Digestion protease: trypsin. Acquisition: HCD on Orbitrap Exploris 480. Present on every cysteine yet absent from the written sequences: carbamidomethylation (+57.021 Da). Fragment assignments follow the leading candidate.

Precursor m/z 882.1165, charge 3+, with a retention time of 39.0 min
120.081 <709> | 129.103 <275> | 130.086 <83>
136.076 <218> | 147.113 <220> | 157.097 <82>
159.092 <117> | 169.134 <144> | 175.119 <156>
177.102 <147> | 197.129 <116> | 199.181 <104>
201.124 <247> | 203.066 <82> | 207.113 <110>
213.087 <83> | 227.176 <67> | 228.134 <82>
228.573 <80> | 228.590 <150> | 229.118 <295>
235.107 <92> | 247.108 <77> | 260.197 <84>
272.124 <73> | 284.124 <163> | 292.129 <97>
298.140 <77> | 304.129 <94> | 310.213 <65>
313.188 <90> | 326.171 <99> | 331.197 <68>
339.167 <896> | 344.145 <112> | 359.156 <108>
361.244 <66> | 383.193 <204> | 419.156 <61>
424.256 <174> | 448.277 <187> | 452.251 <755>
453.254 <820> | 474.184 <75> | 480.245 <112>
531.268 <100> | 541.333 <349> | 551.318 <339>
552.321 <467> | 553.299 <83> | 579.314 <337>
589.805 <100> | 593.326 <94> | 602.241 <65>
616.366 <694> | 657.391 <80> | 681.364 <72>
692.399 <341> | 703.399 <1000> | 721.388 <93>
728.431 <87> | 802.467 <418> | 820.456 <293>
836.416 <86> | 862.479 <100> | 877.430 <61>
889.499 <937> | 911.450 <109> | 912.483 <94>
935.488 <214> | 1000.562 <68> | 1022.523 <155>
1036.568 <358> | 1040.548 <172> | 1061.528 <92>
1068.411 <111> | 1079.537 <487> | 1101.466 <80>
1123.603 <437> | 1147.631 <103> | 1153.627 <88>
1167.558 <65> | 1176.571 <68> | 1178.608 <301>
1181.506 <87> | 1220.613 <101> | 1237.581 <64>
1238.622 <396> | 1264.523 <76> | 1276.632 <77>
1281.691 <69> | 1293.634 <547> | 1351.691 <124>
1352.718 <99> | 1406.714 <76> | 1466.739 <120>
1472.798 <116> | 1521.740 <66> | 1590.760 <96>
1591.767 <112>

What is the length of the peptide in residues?
The peptide is 26 residues long.

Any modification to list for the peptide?
No, there is none to report.

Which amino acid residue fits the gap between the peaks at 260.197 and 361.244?
It works out to 101.047, which fits threonine (T) (residue mass 101.048).

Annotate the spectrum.
y1 +K (147.113), y2 +L (260.197), y3 +T (361.244), y4 +S (448.277), y6 +PA (616.366), y7 +S (703.399), y8 +V (802.467), y9 +S (889.499), y10 +F (1036.568), y11 +S (1123.603), y12 +D (1238.622), y14 +DL (1466.739), b2 +VP (197.129), b4 +AD (383.193), b5 +P (480.245), b6 +V (579.314), b7 +L (692.399), b8 +Q (820.456), b9 +D (935.488), b10 +S (1022.523), b11 +G (1079.537), b12 +V (1178.608), b13 +D (1293.634), b14 +L (1406.714), b15 +D (1521.740), y1-18 (129.103), y1-17 (130.086), y11-18^2 (553.299), y12-18 (1220.613), b11-18 (1061.528), b16-18 (1590.760), a2 (169.134), a5 (452.251), a6 (551.318), int. GV (157.097), int. DL-28 (201.124), int. DS (203.066), int. SF-28 (207.113), int. DP (213.087), int. DL (229.118), int. SF (235.107), int. GVD (272.124), int. PAD (284.124), int. PVL (310.213), int. DLD (344.145), int. DSGV (359.156), int. PADPVL (593.326), F immonium (120.081), b16-18 iso1 (1591.767)

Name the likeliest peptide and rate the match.
VPADPVLQDSGVDLDSFSVSPASTLK
Est. probability: 98%

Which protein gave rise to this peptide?
Centrosomal protein of 68 kDa (CEP68, Q76N32), residues 323 to 348.